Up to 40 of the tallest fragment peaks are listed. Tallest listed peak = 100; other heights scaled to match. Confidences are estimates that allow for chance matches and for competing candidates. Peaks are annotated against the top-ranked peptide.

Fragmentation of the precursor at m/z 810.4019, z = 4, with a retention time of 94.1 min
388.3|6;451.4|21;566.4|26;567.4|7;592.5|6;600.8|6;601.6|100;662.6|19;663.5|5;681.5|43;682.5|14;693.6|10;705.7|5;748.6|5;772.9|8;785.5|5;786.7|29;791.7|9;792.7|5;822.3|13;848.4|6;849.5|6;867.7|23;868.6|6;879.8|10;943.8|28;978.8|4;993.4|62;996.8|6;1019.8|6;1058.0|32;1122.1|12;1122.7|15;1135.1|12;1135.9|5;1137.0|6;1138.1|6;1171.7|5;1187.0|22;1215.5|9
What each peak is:
ion	m/z
y1	451.4
y2	566.4
y3	681.5
y5	867.7
y15++	1019.8
b5++	601.6
b7++	693.6
b8++	786.7
b9++	822.3
b10++	879.8
b11++	943.8
b12++	993.4
b13++	1058.0
b14++	1122.1
b15++	1187.0
b16++	1215.5
y5 13C	868.6
Best candidate: [TMTpro]-DFDSK[TMTpro]PSWADQVEEEGEDDK[TMTpro]
Confidence in the match: 99%
Alternatives: none in contention
Calculated monoisotopic mass: 3237.5771 Da
Error: +0.4 ppm
Cleavages seen: 14 of 19
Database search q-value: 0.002
Termini: one end was not made by the enzyme
Order not fixed by the main ion series: D1-K5, P6-S7

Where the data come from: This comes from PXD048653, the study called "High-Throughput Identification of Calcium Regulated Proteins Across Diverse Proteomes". The sample was sourced from Homo sapiens. Proteome integral solubility alteration (PISA) thermal stability assays were used to find proteins whose thermostability changes with calcium, across human cell lysate, yeast lysate and mouse mitochondria. In these runs, HEK293T lysates treated with EGTA, calcium, magnesium or calcium plus magnesium were heated over a 42-62 °C gradient, and the soluble fractions were TMTpro-multiplexed and fractionated. Conditions of this sample: strain: HEK293T; material: cell lysate, soluble fraction after heating; treatment: thermal gradient 42-62 °C (PISA). Proteins were subjected to digestion with trypsin. The instrument was Orbitrap Eclipse, and the fragmentation method was CID. Low-resolution MS/MS; allow 0.5 m/z on fragment masses.